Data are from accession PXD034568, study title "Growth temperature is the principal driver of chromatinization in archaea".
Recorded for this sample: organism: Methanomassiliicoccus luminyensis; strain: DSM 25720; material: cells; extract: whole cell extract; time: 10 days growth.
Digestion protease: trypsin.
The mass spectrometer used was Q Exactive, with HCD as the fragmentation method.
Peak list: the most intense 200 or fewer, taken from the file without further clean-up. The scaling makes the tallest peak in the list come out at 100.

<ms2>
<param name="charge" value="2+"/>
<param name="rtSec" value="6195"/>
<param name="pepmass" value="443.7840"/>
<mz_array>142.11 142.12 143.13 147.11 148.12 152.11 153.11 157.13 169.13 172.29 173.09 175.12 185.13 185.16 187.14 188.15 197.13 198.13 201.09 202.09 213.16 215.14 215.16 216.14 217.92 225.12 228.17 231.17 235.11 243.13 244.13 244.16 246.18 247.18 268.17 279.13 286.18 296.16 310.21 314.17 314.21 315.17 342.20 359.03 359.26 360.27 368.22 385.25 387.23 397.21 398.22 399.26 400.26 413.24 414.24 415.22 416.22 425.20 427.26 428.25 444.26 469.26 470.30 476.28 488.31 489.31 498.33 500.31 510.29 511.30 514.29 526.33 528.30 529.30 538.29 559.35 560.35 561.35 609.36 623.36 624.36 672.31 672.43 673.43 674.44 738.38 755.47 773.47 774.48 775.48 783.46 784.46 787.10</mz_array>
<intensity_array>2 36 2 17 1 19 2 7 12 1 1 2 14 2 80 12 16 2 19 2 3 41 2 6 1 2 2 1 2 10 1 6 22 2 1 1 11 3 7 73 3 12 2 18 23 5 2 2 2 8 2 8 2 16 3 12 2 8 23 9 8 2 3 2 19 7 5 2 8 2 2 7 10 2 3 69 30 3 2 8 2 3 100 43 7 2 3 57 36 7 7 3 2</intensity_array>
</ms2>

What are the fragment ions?
147.11 y(1) | 246.18 y(2) | 359.26 y(3) | 488.31 y(4) | 559.35 y(5) | 672.43 y(6) | 773.47 y(7) | 215.14 b(2) | 399.26 b(4) | 528.30 b(5) | 228.17 y(2)-H2O | 470.30 y(4)-H2O | 755.47 y(7)-H2O | 197.13 b(2)-H2O | 310.21 b(3)-H2O | 510.29 b(5)-H2O | 187.14 a(2) | 157.13 int IA-CO | 173.09 int AE-CO | 185.13 int IA | 185.16 int LV-CO | 201.09 int AE | 213.16 int LV | 225.12 int EL-H2O | 243.13 int EL | 268.17 int TIA-H2O | 286.18 int TIA | 296.16 int IAE-H2O | 314.17 int IAE | 342.20 int ELV | 413.24 int AELV | 415.22 int TIAE | 427.26 int IAEL | 148.12 y(1) isotope | 188.15 a(2) isotope | 198.13 b(2)-H2O isotope | 202.09 int AE isotope | 216.14 b(2) isotope | 247.18 y(2) isotope | 315.17 int IAE isotope | 360.27 y(3) isotope | 400.26 b(4) isotope | 414.24 int AELV isotope | 416.22 int TIAE isotope | 489.31 y(4) isotope | 511.30 b(5)-H2O isotope | 529.30 b(5) isotope | 560.35 y(5) isotope | 561.35 y(5) 2nd isotope | 673.43 y(6) isotope | 674.44 y(6) 2nd isotope | 774.48 y(7) isotope | 775.48 y(7) 2nd isotope

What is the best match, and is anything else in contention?
  LTIAELVK, probability 99%

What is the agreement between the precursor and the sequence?
Compared with the calculated m/z (443.7840), the error amounts to -0.1 ppm.

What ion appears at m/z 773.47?
The m/z 773.47 peak is y(7), meaning the last 7 residues (TIAELVK), charge 1+.